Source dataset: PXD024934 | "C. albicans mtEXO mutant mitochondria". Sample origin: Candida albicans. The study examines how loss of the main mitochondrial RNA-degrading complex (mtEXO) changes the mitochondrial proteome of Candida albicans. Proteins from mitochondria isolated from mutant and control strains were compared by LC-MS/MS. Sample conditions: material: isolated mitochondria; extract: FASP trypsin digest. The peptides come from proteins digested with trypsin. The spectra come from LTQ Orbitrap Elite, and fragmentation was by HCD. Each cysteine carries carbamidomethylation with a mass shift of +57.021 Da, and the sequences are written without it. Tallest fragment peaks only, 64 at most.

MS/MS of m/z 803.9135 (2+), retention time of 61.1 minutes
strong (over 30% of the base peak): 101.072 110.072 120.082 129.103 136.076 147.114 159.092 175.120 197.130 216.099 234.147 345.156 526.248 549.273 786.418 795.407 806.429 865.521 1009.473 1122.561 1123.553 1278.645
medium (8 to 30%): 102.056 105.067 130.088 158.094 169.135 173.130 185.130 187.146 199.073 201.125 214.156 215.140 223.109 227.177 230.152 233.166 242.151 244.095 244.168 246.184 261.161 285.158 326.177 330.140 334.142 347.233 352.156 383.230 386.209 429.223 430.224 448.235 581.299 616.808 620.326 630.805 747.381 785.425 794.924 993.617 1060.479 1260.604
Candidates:
  LSQGVLPYNEHLSK plus a sodium ion in place of a proton (+21.982 Da), site not determined [90%]
Ion assignments:
* 101.07 = imm(Q)
* 110.07 = imm(H)
* 129.10 = y1-H2O
* 130.09 = y1-NH3
* 136.08 = imm(Y)
* 147.11 = y1
* 173.13 = a2
* 201.13 = b2
* 234.15 = y2
* 285.16 = int. QGV
* 347.23 = y3
* 386.21 = b4
* 630.81 = b11²⁺
* 747.38 = y13²⁺
* 794.92 = precursor-H2O²⁺
* 795.41 = precursor-NH3²⁺
* 1009.47 = y8
* 1122.56 = y9
* 1123.55 = b10
* 1260.60 = b11
* 1278.65 = y11